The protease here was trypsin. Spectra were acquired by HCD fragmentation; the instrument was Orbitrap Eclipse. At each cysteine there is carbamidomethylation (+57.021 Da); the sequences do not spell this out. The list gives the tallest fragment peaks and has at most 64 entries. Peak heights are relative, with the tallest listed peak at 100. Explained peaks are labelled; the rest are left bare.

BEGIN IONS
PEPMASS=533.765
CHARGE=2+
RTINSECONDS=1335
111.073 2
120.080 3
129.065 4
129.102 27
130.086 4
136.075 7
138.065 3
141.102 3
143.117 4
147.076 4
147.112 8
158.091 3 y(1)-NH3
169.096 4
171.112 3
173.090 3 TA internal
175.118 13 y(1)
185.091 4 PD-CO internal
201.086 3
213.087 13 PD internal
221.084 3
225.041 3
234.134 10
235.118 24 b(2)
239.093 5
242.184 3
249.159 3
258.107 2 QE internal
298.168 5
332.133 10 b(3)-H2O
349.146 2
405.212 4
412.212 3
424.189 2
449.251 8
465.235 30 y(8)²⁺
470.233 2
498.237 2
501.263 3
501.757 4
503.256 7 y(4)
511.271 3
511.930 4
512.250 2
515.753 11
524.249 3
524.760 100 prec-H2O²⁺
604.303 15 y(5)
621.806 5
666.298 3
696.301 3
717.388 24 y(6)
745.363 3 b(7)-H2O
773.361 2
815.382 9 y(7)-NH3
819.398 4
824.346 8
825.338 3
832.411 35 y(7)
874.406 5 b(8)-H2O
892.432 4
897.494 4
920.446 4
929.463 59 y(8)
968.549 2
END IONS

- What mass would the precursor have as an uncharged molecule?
  It is 1065.515 Da, since (m/z − 1.00728) × 2 gives that value.

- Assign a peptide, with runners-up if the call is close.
  HPDITAQER, 0.99

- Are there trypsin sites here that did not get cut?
  Zero missed sites.

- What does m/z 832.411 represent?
  Identity of m/z 832.411: y(7) - the last 7 residues (DITAQER), charge 1+.